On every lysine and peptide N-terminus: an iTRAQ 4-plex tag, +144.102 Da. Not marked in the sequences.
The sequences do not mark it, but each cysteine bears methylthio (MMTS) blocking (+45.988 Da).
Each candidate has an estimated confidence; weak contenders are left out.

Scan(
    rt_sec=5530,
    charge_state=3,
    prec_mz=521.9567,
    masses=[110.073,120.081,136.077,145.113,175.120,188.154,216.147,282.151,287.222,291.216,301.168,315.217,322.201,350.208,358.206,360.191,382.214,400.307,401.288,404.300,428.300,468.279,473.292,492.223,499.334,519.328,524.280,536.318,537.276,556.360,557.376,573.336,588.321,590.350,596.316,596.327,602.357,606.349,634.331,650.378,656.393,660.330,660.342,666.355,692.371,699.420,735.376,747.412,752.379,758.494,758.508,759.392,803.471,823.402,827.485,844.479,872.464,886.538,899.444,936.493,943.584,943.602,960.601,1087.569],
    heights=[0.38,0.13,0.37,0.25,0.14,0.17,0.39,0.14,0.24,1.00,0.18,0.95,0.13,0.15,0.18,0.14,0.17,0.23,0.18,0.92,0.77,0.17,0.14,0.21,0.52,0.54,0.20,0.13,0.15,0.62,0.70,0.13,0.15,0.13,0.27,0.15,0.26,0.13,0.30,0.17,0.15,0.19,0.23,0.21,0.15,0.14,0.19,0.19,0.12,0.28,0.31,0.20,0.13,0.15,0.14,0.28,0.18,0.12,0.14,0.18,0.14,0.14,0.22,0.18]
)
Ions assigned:
291.216	y1
404.300	y2
519.328	y3
747.412	y5
216.147	b1
315.217	b2
428.300	b3
499.334	b4
556.360	b5
666.355	y11-17^2
188.154	a1
287.222	a2
400.307	a3
Ranked matches:
* AVIAGM(ox)NPMDLK (65%)
* AVIAGMNPM(ox)DLK (30%)
The fragments leave the site open.
Neutral mass: 1562.848 Da
Probably mixed in: KILDQGQAGDNVGVLLR/4 at m/z 521.81, with y1 175.120, y3 401.288, y5 557.376, b4 758.508, b6 943.584

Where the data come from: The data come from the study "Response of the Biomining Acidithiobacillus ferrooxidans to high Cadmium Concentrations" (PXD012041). Derived from Acidithiobacillus ferrooxidans ATCC 53993. Conditions of this sample: strain: ATCC 53993; material: cells; itraq mix: control (114), adapted to 100 mM CdSO4 (115), 60 min shock in 75 mM CdSO4 (116). Proteins were subjected to digestion with trypsin. Note that the instrument was TripleTOF 5600.